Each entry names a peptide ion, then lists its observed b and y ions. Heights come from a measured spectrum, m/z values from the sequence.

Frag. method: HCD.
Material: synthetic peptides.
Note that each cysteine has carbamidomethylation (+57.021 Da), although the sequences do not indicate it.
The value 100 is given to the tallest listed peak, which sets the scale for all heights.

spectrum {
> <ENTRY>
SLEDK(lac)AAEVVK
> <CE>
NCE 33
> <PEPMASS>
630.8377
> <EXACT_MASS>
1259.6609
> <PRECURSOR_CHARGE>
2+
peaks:
147.11;27 <y1>,
201.12;81 <b2>,
246.18;29 <y2>,
330.17;9 <b3>,
345.25;22 <y3>,
408.74;8 <y7²⁺>,
445.19;18 <b4>,
466.26;3 <y8²⁺>,
474.29;27 <y4>,
530.78;2 <y9²⁺>,
545.33;53 <y5>,
587.32;3 <y10²⁺>,
616.37;81 <y6>,
645.31;3 <b5>,
787.38;2 <b7>,
816.48;36 <y7>,
916.43;2 <b8>,
931.51;77 <y8>,
1060.55;100 <y9>
}

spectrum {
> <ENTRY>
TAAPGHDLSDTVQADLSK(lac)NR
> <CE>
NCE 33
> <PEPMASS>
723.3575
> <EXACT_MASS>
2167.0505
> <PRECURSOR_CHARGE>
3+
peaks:
173.09;42 <b2>,
175.12;25 <y1>,
244.13;23 <b3>,
289.16;14 <y2>,
483.22;2 <b10²⁺>,
489.28;17 <y3>,
533.74;13 <b11²⁺>,
535.26;5 <b6>,
576.31;74 <y4>,
602.32;5 <y10²⁺>,
647.31;3 <b13²⁺>,
650.29;5 <b7>,
689.39;56 <y5>,
763.37;10 <b8>,
804.42;78 <y6>,
840.40;2 <b17²⁺>,
850.41;8 <b9>,
875.46;100 <y7>,
965.43;15 <b10>,
1003.52;87 <y8>,
1066.48;34 <b11>,
1102.59;5 <y9>,
1165.55;17 <b12>
}

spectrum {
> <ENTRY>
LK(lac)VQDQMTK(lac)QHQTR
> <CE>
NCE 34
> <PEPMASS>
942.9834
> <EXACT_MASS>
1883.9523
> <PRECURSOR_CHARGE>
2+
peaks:
175.12;16 <y1>,
276.17;17 <y2>,
314.21;100 <b2>,
404.23;20 <y3>,
413.28;24 <b3>,
541.28;42 <y4>,
669.34;22 <y5>,
786.38;10 <y12²⁺>,
869.46;20 <y6>,
970.51;32 <y7>,
1101.55;33 <y8>,
1229.61;34 <y9>,
1344.63;40 <y10>,
1472.69;44 <y11>,
1571.76;39 <y12>
}

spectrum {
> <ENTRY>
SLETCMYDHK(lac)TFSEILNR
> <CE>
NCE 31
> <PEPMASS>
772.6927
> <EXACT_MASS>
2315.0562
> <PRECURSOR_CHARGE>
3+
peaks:
175.12;25 <y1>,
201.12;100 <b2>,
289.16;8 <y2>,
330.17;22 <b3>,
402.25;24 <y3>,
431.21;6 <b4>,
439.74;4 <y7²⁺>,
490.26;2 <y8²⁺>,
515.33;13 <y4>,
590.32;2 <y9²⁺>,
644.37;16 <y5>,
658.85;19 <y10²⁺>,
716.36;6 <y11²⁺>,
731.40;34 <y6>,
797.90;8 <y12²⁺>,
863.42;22 <y13²⁺>,
878.47;26 <y7>,
979.52;32 <y8>,
1014.46;5 <b16²⁺>,
1071.48;1 <b17²⁺>,
1179.64;14 <y9>,
1316.70;7 <y10>,
1431.72;6 <y11>,
1594.79;3 <y12>,
1725.83;1 <y13>
}

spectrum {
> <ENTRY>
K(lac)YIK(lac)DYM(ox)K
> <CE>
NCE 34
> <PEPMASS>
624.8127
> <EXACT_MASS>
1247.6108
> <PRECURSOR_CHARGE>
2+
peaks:
147.11;34 <y1>,
294.15;28 <y2>,
364.19;83 <b2>,
443.22;5 <y6²⁺>,
457.21;35 <y3>,
477.27;50 <b3>,
572.24;44 <y4>,
677.39;8 <b4>,
772.35;77 <y5>,
792.41;14 <b5>,
885.44;100 <y6>,
955.48;4 <b6>,
1048.50;43 <y7>
}

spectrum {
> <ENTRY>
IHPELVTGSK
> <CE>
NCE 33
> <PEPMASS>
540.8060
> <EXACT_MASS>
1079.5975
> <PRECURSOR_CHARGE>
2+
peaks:
147.11;5 <y1>,
234.14;2 <y2>,
251.15;62 <b2>,
291.17;3 <y3>,
392.21;14 <y4>,
415.73;4 <y8²⁺>,
484.26;14 <y9²⁺>,
491.28;7 <y5>,
604.37;7 <y6>,
733.41;2 <y7>,
830.46;100 <y8>
}

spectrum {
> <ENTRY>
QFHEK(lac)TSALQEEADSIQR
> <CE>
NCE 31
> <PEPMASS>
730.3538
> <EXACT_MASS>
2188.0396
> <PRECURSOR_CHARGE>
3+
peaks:
175.12;100 <y1>,
303.18;8 <y2>,
413.19;7 <b3>,
416.26;2 <y3>,
422.20;2 <b6²⁺>,
465.72;4 <b7²⁺>,
501.24;5 <b8²⁺>,
503.29;20 <y4>,
538.25;1 <y9²⁺>,
542.24;3 <b4>,
557.78;2 <b9²⁺>,
594.80;1 <y10²⁺>,
618.32;15 <y5>,
686.33;4 <b11²⁺>,
689.36;28 <y6>,
742.35;7 <b5>,
786.37;1 <b13²⁺>,
818.40;22 <y7>,
824.41;1 <y14²⁺>,
843.40;6 <b6>,
930.43;6 <b7>,
947.44;27 <y8>,
1001.47;11 <b8>,
1075.50;12 <y9>,
1114.55;8 <b9>,
1188.59;2 <y10>,
1242.61;1 <b10>,
1259.62;1 <y11>,
1371.65;1 <b11>
}

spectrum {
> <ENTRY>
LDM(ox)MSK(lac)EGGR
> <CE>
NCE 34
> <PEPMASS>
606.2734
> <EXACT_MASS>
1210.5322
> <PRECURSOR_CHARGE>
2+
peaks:
175.12;49 <y1>,
229.12;35 <b2>,
232.14;10 <y2>,
289.16;34 <y3>,
376.15;33 <b3>,
418.20;45 <y4>,
618.32;53 <y5>,
705.35;100 <y6>,
836.39;86 <y7>,
983.43;12 <y8>,
1098.46;12 <y9>
}

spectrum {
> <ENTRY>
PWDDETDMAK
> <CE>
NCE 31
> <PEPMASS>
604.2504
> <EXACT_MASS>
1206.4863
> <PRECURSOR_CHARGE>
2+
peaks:
147.11;100 <y1>,
218.15;24 <y2>,
283.14;24 <y5²⁺>,
284.14;44 <b2>,
349.19;34 <y3>,
399.17;14 <b3>,
464.22;10 <y4>,
514.19;11 <b4>,
555.72;2 <y9²⁺>,
565.27;11 <y5>,
643.24;7 <b5>,
694.31;13 <y6>,
809.33;24 <y7>,
859.31;21 <b7>,
924.36;88 <y8>,
990.35;1 <b8>,
1061.39;1 <b9>,
1110.44;93 <y9>
}

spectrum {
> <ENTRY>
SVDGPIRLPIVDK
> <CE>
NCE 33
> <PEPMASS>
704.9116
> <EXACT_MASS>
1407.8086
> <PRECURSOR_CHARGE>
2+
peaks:
147.11;57 <y1>,
187.11;32 <b2>,
262.14;100 <y2>,
302.13;9 <b3>,
359.16;4 <b4>,
361.21;46 <y3>,
363.20;3 <b7²⁺>,
419.74;6 <b8²⁺>,
468.27;23 <b9²⁺>,
474.29;4 <y4>,
524.81;4 <b10²⁺>,
525.84;8 <y9²⁺>,
554.35;99 <y10²⁺>,
571.34;22 <y5>,
574.35;1 <b11²⁺>,
611.86;20 <y11²⁺>,
661.40;5 <y12²⁺>,
684.43;7 <y6>,
725.39;17 <b7>,
838.48;30 <b8>,
840.53;9 <y7>,
935.53;2 <b9>,
953.61;2 <y8>,
1048.61;70 <b10>,
1050.67;15 <y9>,
1107.69;28 <y10>,
1147.68;63 <b11>,
1222.72;48 <y11>,
1262.71;56 <b12>
}